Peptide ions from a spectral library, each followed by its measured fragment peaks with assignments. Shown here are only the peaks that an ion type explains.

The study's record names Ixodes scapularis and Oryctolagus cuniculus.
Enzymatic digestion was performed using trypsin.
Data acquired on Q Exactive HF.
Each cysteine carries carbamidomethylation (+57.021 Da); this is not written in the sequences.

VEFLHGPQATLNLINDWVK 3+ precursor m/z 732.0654
159.093 ... 18 "immonium W"
201.125 ... 65 "a2"
229.119 ... 53 "b2"
416.158 ... 23 "int(NDW)"
432.263 ... 21 "y3"
531.776 ... 15 "b10-H2O 2+"
547.290 ... 19 "y4"
626.336 ... 22 "b5"
661.330 ... 62 "y5"
683.362 ... 15 "b6"
699.371 ... 19 "y12-NH3 2+"
774.421 ... 100 "y6"
887.514 ... 37 "y7"
908.468 ... 24 "b8"
979.501 ... 19 "b9"
984.531 ... 25 "y8-NH3"
1001.550 ... 75 "y8"
1062.547 ... 40 "b10-H2O"
1080.565 ... 15 "b10"
1081.562 ... 18 "b10 isotope"
P(correct): 99%

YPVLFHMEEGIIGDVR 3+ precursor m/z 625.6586
136.077 ... 30 "immonium Y"
169.135 ... 11 "int(PV-CO)"
175.120 ... 8 "y1"
197.130 ... 9 "int(PV)"
233.130 ... 11 "a2"
257.163 ... 3 "y2-NH3"
261.092 ... 3 "int(ME)"
261.125 ... 9 "b2"
269.108 ... 4 "int(HM)"
274.189 ... 100 "y2"
280.166 ... 2 "y5 2+"
285.137 ... 5 "int(FH)"
310.214 ... 5 "int(PVL)"
360.194 ... 2 "b3"
389.217 ... 2 "y3"
398.222 ... 5 "int(LFH)"
416.179 ... 2 "int(FHM)"
446.238 ... 21 "y4"
457.284 ... 2 "int(PVLF)"
497.290 ... 2 "int(VLFH)"
509.251 ... 2 "b8 2+"
559.324 ... 30 "y5"
571.306 ... 2 "y15 3+"
594.345 ... 6 "int(PVLFH)"
602.283 ... 4 "b10 2+"
628.317 ... 9 "y11 2+"
672.410 ... 3 "y6"
701.845 ... 3 "y12 2+"
725.388 ... 3 "int(PVLFHM)"
729.431 ... 19 "y7"
757.403 ... 6 "b6"
758.393 ... 7 "y13 2+"
807.926 ... 6 "y14 2+"
856.452 ... 4 "y15 2+"
858.474 ... 13 "y8"
888.445 ... 2 "b7"
969.513 ... 2 "y9-H2O"
987.518 ... 15 "y9"
1118.560 ... 13 "y10"
1203.561 ... 6 "b10"
1255.609 ... 4 "y11"
1316.640 ... 3 "b11"
1402.696 ... 2 "y12"
P(correct): 99%

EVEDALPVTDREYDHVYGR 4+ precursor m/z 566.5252
175.120 ... 18 "y1"
201.125 ... 39 "a2"
211.109 ... 12 "b2-H2O"
298.106 ... 8 "int(EDA-H2O)"
316.116 ... 11 "int(EDA)"
395.206 ... 19 "y3"
455.178 ... 14 "b4-H2O"
494.276 ... 13 "y4"
536.263 ... 100 "y13 3+"
573.958 ... 9 "y14 3+"
574.292 ... 11 "y14 3+ isotope"
597.791 ... 14 "y9 2+"
631.335 ... 32 "y5"
705.828 ... 30 "y11 2+"
755.364 ... 19 "y12 2+"
795.380 ... 11 "y13-NH3 2+"
803.890 ... 85 "y13 2+"
P(correct): 99%

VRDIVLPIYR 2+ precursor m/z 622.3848
86.097 ... 100 "immonium L/I"
136.077 ... 28 "immonium Y"
158.094 ... 5 "y1-NH3"
175.120 ... 32 "y1"
201.125 ... 15 "int(DI-CO)"
213.162 ... 5 "int(IV)"
229.119 ... 8 "int(DI)"
239.152 ... 21 "b2-NH3"
256.180 ... 10 "b2"
321.159 ... 10 "y2-NH3"
328.188 ... 7 "int(DIV)"
354.178 ... 9 "b3-NH3"
371.203 ... 11 "b3"
467.266 ... 5 "b4-NH3"
531.297 ... 10 "y4-NH3"
548.323 ... 12 "y4"
583.360 ... 5 "b5"
661.411 ... 7 "y5"
696.446 ... 16 "b6"
760.474 ... 10 "y6"
873.567 ... 11 "y7"
878.585 ... 5 "a8"
906.581 ... 10 "b8"
988.591 ... 20 "y8"
1041.657 ... 5 "a9"
1069.647 ... 7 "b9"
P(correct): 99%

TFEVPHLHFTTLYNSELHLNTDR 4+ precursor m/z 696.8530
221.130 ... 100 "a2"
235.120 ... 16 "int(PH)"
249.125 ... 32 "b2"
251.152 ... 10 "int(HL)"
277.120 ... 9 "int(FE)"
285.136 ... 6 "int(HF)"
348.205 ... 4 "int(PHL)"
378.161 ... 16 "b3"
391.195 ... 4 "y3"
434.736 ... 7 "y7 2+"
505.238 ... 17 "y4"
600.311 ... 5 "y5-H2O"
618.326 ... 23 "y5"
681.335 ... 7 "y11 2+"
733.385 ... 4 "int(PHLHFT)"
755.375 ... 27 "y6"
770.062 ... 21 "y19 3+"
770.394 ... 35 "y19 3+ isotope"
784.896 ... 8 "b13-H2O 2+"
868.471 ... 13 "y7"
912.450 ... 4 "y15 2+"
980.979 ... 9 "y16 2+"
997.513 ... 6 "y8"
1037.537 ... 5 "y17 2+"
1084.552 ... 10 "y9"
1090.527 ... 13 "b9-H2O"
1198.594 ... 9 "y10"
1361.649 ... 9 "y11"
P(correct): 99%